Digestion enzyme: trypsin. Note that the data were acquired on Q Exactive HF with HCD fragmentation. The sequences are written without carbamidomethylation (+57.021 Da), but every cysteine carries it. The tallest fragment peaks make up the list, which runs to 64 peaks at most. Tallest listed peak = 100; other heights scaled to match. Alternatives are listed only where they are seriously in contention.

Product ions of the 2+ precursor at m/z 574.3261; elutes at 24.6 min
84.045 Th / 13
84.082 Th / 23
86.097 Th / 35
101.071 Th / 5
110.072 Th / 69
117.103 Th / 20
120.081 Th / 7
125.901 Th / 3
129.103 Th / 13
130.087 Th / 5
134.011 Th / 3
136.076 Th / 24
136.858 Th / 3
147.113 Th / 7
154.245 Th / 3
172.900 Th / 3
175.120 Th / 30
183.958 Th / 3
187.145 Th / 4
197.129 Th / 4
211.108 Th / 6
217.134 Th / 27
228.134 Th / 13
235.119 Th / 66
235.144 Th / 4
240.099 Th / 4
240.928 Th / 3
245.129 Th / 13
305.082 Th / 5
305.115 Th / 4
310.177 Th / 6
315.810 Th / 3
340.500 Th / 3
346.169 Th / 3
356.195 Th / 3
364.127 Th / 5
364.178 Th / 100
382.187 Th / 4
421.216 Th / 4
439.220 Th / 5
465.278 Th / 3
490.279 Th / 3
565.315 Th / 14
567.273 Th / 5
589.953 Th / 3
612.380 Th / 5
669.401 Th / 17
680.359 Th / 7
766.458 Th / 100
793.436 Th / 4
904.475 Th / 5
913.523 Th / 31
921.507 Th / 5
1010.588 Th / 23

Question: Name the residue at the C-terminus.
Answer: The residue is arginine (R).

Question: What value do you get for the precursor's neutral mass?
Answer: It is 1146.638 Da, since (m/z − 1.00728) × 2 gives that value.

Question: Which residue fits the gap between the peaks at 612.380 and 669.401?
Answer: The gap comes to 57.021. The residue that fits is glycine (G), residue mass 57.021.

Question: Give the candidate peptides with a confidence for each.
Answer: HPFPGPGIAVR (99%)

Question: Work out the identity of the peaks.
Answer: 86.10 is immonium L/I, 110.07 is immonium H, 120.08 is immonium F, 175.12 is y1, 217.13 is PF-CO internal, 235.12 is b2, 245.13 is PF internal, 364.18 is b3-H2O, 382.19 is b3, 565.32 is precursor-H2O(2+), 612.38 is y6, 669.40 is y7, 766.46 is y8, 913.52 is y9, 1010.59 is y10

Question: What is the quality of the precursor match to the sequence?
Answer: Theoretical m/z = 574.3222, thus error = +6.8 ppm.

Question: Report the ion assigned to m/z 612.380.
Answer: m/z 612.380 is assigned as y6, that is, the last 6 residues (PGIAVR), charge 1+.